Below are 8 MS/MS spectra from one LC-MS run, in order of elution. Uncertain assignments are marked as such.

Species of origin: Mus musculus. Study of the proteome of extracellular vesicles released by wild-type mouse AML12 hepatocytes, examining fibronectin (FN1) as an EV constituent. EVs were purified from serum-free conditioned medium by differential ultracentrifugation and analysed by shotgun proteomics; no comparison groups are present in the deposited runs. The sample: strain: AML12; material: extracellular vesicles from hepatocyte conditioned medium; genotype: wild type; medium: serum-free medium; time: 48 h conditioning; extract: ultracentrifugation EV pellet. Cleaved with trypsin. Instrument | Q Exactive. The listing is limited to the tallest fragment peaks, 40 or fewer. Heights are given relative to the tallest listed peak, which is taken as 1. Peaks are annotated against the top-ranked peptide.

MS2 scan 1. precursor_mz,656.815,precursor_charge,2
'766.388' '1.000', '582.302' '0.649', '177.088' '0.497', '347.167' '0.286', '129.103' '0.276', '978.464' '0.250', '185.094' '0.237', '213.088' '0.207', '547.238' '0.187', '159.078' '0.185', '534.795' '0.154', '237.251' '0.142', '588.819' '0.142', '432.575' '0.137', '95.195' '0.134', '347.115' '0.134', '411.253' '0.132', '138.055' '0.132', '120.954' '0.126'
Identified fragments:
| m/z | ion |
|---|---|
| 177.088 | y2 +TG |
| 547.238 | y6 |
| 582.302 | b6 |
| 766.388 | b8 +PS |
| 978.464 | b10 +PD |
| 159.078 | y2-H2O |
| 185.094 | internal-PS |
| 213.088 | internal-PD |
Matches: {"RPGAAEPSPDGTTG": 0.90}
PTMs: none
Chemical formula: C53H85N17O22
Precursor neutral mass: 1311.615 Da

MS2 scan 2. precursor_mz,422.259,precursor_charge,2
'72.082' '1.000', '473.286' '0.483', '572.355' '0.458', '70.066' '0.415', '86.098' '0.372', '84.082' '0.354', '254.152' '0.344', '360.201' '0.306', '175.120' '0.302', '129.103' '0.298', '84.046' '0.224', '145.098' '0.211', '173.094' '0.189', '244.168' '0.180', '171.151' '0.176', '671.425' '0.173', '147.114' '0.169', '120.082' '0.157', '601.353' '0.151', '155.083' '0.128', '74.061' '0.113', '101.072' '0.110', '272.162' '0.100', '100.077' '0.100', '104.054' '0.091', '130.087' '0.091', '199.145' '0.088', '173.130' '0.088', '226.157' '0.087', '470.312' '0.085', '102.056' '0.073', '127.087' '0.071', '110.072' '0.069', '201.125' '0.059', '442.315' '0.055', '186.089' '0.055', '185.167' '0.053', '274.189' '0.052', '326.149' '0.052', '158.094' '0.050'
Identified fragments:
| m/z | ion |
|---|---|
| 175.120 | y1 +R |
| 360.201 | y3 +GQ |
| 473.286 | y4 +I |
| 572.355 | y5 +V |
| 671.425 | y6 +V |
| 173.094 | b2 +AT |
| 272.162 | b3 +V |
| 158.094 | y1-NH3 |
| 155.083 | b2-H2O |
| 254.152 | b3-H2O |
| 145.098 | a2 |
| 244.168 | a3 |
| 171.151 | internal-VV-CO |
| 173.130 | internal-TV-CO |
| 186.089 | internal-GQ |
| 199.145 | internal-VV |
| 201.125 | internal-TV |
| 72.082 | imm(V) |
| 74.061 | imm(T) |
| 84.046 | imm(Q-NH3) |
| 86.098 | imm(L/I) |
| 101.072 | imm(Q) |
Matches: {"ATVVIGQR": 0.99}
PTMs: none
Chemical formula: C36H66N12O11
Precursor neutral mass: 842.503 Da

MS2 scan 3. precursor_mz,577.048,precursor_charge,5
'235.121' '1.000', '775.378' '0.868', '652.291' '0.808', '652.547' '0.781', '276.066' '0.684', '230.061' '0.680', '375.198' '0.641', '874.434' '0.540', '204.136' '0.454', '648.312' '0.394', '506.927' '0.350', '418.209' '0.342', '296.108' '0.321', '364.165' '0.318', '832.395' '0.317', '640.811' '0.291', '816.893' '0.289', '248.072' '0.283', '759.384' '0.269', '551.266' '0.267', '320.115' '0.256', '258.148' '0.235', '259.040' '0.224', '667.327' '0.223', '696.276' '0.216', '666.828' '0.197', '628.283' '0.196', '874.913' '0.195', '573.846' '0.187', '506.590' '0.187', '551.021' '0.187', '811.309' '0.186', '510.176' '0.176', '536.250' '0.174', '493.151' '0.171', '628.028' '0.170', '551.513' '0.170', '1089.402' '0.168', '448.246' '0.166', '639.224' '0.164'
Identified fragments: no ion series assigned
Matches: unidentified
Precursor neutral mass: 2880.204 Da

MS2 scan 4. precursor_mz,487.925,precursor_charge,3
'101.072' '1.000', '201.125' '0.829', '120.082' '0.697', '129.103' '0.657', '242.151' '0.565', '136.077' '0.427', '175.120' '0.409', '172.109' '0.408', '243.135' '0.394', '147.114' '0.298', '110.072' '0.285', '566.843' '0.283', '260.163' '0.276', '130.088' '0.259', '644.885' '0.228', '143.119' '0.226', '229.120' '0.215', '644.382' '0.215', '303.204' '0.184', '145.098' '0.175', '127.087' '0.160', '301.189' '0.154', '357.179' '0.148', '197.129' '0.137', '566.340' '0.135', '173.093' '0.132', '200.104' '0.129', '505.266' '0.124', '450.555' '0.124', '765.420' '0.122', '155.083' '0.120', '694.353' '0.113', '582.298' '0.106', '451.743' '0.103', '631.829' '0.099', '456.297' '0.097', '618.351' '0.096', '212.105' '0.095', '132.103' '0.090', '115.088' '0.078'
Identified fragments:
| m/z | ion |
|---|---|
| 147.114 | y1 +K |
| 303.204 | y3 +GV |
| 505.266 | y5 +SD |
| 618.351 | y6 +I |
| 765.420 | y7 +F |
| 451.743 | y8++ +H |
| 582.298 | y10++ +FN |
| 631.829 | y11++ +V |
| 200.104 | b2 +(cam)-AA |
| 129.103 | y1-H2O |
| 130.088 | y1-NH3 |
| 101.072 | a1 |
| 172.109 | a2 |
| 110.072 | imm(H) |
| 120.082 | imm(F) |
Matches: {"(cam)-AAVFNHFISDGVK": 0.70}
Precursor neutral mass: 1460.753 Da

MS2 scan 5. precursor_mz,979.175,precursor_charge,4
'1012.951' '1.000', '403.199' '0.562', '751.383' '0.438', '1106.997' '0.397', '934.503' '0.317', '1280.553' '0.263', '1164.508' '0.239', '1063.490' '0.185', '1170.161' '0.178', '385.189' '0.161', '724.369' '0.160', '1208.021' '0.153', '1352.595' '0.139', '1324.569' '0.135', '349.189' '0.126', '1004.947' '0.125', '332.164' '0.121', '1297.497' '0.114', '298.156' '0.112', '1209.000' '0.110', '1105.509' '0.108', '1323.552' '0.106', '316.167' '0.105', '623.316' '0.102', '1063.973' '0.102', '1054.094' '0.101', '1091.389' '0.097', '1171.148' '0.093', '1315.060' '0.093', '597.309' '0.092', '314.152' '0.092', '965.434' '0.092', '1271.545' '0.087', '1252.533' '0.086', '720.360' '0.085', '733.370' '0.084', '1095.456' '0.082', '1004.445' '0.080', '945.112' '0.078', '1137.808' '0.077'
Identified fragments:
| m/z | ion |
|---|---|
| 623.316 | y5 |
| 724.369 | y6 +T |
| 934.503 | y8 +PL |
| 1012.951 | y17++ |
| 1063.490 | y18++ +T |
| 1106.997 | y19++ +S |
| 1164.508 | y20++ +D |
| 1208.021 | y21++ +S |
| 1323.552 | y24++ +SGS |
| 1054.094 | y28+++ |
| 1137.808 | y31+++ +PPG |
| 1170.161 | y32+++ +P |
| 1280.553 | y35+++ +PFS |
| 316.167 | b3 +APF |
| 403.199 | b4 +S |
| 597.309 | b6 +PP |
| 751.383 | b8 +PG |
| 1105.509 | b11 +PPC(cam) |
| 1352.595 | b13 +C(cam)S |
| 1004.445 | y17-NH3++ |
| 1271.545 | y23-NH3++ |
| 1315.060 | y24-NH3++ |
| 298.156 | b3-H2O |
| 385.189 | b4-H2O |
| 733.370 | b8-H2O |
| 314.152 | internal-PFS-H2O |
| 332.164 | internal-PFS |
| 349.189 | internal-PPPG |
| 1004.947 | y17-NH3++ isotope |
Matches: {"APFSPPPGPPC(cam)C(cam)SGSSDSTPGC(cam)SRDC(cam)EEPLTSYTPR with an M+3 precursor": 0.90}
PTMs: carbamidomethylation on C11, carbamidomethylation on C12, carbamidomethylation on C22 and carbamidomethylation on C26
Chemical formula: C161H244N46O60S4
Precursor neutral mass: 3912.671 Da (M+3 peak)

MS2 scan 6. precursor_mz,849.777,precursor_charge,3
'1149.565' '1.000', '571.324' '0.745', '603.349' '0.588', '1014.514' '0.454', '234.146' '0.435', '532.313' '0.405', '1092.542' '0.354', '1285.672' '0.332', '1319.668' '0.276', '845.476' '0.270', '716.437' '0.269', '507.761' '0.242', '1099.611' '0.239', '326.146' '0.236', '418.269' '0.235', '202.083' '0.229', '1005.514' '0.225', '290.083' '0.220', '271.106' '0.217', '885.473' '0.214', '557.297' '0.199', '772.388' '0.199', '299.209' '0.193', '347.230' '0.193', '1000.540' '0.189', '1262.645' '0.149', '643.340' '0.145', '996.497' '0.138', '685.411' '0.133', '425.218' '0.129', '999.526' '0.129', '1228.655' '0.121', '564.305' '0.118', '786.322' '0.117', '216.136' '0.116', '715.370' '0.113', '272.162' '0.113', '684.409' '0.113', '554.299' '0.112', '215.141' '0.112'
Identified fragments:
| m/z | ion |
|---|---|
| 234.146 | y2 +SK |
| 347.230 | y3 +L |
| 418.269 | y4 +A |
| 532.313 | y5 +N |
| 603.349 | y6 +A |
| 716.437 | y7 +I |
| 845.476 | y8 +E |
| 1005.514 | y9 +C(cam) |
| 1092.542 | y10 +S |
| 1149.565 | y11 +G |
| 1262.645 | y12 +I |
| 1319.668 | y13 +G |
| 299.209 | b2 +(cam)-IK |
| 557.297 | b4 +EE |
| 715.370 | b6 +GT |
| 772.388 | b7 +G |
| 885.473 | b8 +I |
| 1014.514 | b9 +E |
| 507.761 | b9++ |
| 564.305 | b10++ +L |
| 1228.655 | b11 +T |
| 1285.672 | b12 +G |
| 643.340 | b12++ |
| 216.136 | y2-H2O |
| 996.497 | b9-H2O |
| 215.141 | internal-LT |
| 272.162 | internal-TGI |
| 290.083 | internal-C(cam)E |
Matches: {"(cam)-IKEEGTGIELTGIGSC(cam)EIANALSK": 0.50, "IK(cam)EEGTGIELTGIGSC(cam)EIANALSK": 0.20}
Too few site-determining ions to place the modification firmly.
Precursor neutral mass: 2546.309 Da

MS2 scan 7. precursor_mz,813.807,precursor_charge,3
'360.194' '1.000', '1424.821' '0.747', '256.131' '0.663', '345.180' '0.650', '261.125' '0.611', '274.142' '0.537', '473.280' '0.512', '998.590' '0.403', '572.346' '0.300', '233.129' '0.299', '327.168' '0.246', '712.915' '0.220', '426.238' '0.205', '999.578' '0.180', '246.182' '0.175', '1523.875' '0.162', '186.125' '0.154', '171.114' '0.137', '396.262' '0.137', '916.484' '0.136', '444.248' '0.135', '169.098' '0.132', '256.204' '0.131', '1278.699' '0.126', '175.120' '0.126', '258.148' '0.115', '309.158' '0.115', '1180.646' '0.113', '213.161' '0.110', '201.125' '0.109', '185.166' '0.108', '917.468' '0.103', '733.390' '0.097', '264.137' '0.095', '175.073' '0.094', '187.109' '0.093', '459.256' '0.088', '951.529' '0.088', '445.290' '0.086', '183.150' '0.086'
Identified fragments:
| m/z | ion |
|---|---|
| 246.182 | y2 +VK |
| 916.484 | y8 |
| 1424.821 | y12 |
| 712.915 | y12++ |
| 998.590 | y17++ |
| 175.073 | b2 +SS |
| 274.142 | b3 +V |
| 345.180 | b4 +A |
| 444.248 | b5 +V |
| 256.131 | b3-H2O |
| 327.168 | b4-H2O |
| 426.238 | b5-H2O |
| 169.098 | internal-SV-H2O |
| 171.114 | internal-VA |
| 185.166 | internal-VI-CO |
| 187.109 | internal-SV |
| 213.161 | internal-VI |
| 233.129 | internal-PY-CO |
| 258.148 | internal-SVA |
| 261.125 | internal-PY |
| 360.194 | internal-VPY |
| 396.262 | internal-PLK(cam) |
| 473.280 | internal-PYVI |
| 572.346 | internal-PYVIV |
Matches: {"SSVAVPYVIVPLK(cam)IGQQEVEVK": 0.30}
Precursor neutral mass: 2438.399 Da

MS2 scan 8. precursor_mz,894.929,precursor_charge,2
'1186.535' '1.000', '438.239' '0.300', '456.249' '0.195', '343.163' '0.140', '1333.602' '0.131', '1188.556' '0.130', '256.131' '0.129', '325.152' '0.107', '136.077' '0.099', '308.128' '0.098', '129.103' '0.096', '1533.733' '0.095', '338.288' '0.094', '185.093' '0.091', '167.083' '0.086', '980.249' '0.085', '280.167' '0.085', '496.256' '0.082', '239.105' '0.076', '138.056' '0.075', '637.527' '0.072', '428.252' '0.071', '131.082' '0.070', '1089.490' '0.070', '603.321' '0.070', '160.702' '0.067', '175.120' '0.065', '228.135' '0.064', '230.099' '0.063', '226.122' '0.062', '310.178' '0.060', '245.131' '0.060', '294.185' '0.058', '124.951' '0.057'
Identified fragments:
| m/z | ion |
|---|---|
| 175.120 | y1 +R |
| 496.256 | y4 +SSF |
| 1089.490 | y10 |
| 1186.535 | y11 +P |
| 1333.602 | y12 +F |
| 1533.733 | y14 +SL |
| 256.131 | b2 +(cam)-TP |
| 343.163 | b3 +S |
| 456.249 | b4 +L |
| 603.321 | b5 +F |
| 325.152 | b3-H2O |
| 438.239 | b4-H2O |
| 131.082 | a1 |
| 228.135 | a2 |
| 428.252 | a4 |
| 167.083 | internal-PS-H2O |
| 185.093 | internal-PS |
| 245.131 | internal-FP |
Matches: {"(cam)-TPSLFPC(cam)ASGAFSSFR": 0.35}
Precursor neutral mass: 1787.843 Da